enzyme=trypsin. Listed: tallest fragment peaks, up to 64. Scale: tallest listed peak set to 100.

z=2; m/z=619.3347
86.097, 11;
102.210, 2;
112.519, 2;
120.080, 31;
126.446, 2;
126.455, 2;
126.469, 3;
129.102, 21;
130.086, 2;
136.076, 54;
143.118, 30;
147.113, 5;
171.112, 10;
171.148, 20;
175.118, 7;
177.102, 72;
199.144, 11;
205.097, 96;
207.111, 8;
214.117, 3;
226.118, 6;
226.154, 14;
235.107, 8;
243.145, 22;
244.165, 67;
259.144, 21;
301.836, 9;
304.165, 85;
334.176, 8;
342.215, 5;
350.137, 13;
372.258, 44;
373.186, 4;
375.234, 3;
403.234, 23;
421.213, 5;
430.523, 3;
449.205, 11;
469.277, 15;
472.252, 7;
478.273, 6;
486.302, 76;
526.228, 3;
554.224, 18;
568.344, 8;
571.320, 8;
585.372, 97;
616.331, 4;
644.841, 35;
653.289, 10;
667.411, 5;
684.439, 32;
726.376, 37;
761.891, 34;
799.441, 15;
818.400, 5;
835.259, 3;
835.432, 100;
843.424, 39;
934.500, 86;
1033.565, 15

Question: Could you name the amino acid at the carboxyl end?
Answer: Lysine (K).

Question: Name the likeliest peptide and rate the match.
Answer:
- GFVVC(+47.98)VVNKPK (90%)

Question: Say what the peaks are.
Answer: imm. F at 120.080; y1-H2O+ at 129.102; y1-NH3+ at 130.086; y1+ at 147.113; int. VV-CO at 171.148; a2+ at 177.102; int. VV at 199.144; b2+ at 205.097; int. VN at 214.117; y2-H2O+ at 226.154; int. NK at 243.145; y2+ at 244.165; b3+ at 304.165; int. VNK at 342.215; int. VVC(+47.98) at 350.137; y3+ at 372.258; b4+ at 403.234; int. VVC(+47.98)V at 449.205; y4-NH3+ at 469.277; y4+ at 486.302; a5+ at 526.228; b5+ at 554.224; y5-NH3+ at 568.344; y5+ at 585.372; b6+ at 653.289; y6-NH3+ at 667.411; y6+ at 684.439; y7-NH3+ at 818.400; y7+ at 835.432; y8+ at 934.500; y9+ at 1033.565

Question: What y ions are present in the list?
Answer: y1, y2, y3, y4, y5, y6, y7, y8 and y9.

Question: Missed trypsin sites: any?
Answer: No missed cleavages.

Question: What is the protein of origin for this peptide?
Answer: UV excision repair protein RAD23 (SMACR_02013, A0A8S8ZUM0), residues 65 to 75.

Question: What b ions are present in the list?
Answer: b2, b3, b4, b5 and b6.